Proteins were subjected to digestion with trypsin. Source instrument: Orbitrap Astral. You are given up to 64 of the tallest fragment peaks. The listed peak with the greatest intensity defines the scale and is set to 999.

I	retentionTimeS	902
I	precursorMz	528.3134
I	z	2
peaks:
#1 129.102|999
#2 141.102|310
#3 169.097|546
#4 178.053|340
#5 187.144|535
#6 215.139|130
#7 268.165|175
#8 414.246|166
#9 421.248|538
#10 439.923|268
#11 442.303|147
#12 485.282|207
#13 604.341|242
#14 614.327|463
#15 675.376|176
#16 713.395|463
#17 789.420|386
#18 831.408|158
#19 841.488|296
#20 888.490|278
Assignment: TLKVEAPAAR
Confidence: 0.70
Close rivals: TIKVEAPAAR, probability 0.30
These differ only by I and L, which have the same mass.
Fragment annotation, taking the likeliest candidate:
* 141.10 = internal-AP-CO
* 169.10 = internal-AP
* 187.14 = a2
* 215.14 = b2
* 414.25 = y4
* 421.25 = y8++
* 442.30 = b4
* 485.28 = y5
* 614.33 = y6
* 713.40 = y7
* 841.49 = y8